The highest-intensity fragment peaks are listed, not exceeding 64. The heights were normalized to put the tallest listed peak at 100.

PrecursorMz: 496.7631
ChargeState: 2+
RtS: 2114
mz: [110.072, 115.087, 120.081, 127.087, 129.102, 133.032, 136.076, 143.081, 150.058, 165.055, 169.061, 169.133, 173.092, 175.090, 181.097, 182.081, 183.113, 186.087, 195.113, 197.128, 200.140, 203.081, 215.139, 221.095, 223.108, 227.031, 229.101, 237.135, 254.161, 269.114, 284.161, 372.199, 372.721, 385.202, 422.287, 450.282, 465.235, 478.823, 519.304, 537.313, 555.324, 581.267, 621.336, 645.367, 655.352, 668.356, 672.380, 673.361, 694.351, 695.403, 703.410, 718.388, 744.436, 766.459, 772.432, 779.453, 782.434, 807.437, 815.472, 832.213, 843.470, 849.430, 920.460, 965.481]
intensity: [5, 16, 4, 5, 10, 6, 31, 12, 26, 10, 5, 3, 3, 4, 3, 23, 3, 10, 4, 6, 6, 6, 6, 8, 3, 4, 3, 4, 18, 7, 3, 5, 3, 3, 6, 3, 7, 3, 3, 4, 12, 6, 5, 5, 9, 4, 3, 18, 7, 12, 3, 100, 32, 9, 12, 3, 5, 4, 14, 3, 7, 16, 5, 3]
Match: SQRITSVAM (90%)
Chemical formula: C40H73N13O14S
Theoretical neutral mass: 991.5121 Da
Precursor error: -0.4 ppm
Intensity explained: 23%
Species: Homo sapiens
Observed mass: 991.512 Da
Stretches of unproven order: S1-R3, I4-S6
Fragment ions: 150.058 is y1+, 221.095 is y2+, 372.199 is b3+, 645.367 is a6+, 655.352 is b6-H2O+, 673.361 is b6+, 744.436 is a7+, 772.432 is b7+, 815.472 is a8+, 843.470 is b8+
Another precursor seems to contribute: AAMPRPVSY, 2+, precursor 496.26. Ions: 143.081 is b2+, 182.081 is y1+, 269.114 is y2+, 465.235 is y4+, 621.336 is y5+, 718.388 is y6+, 849.430 is y7+

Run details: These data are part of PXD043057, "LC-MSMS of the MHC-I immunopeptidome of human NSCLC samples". Material from Homo sapiens was analysed. Experimental condition: material: lung tumor tissue; clinical group: non-small cell lung carcinoma; extract: MHC class I immunoprecipitation (W6/32), eluted peptides. The experiment did not involve protease digestion of the sample. The experiment used orbitrap as its mass spectrometer.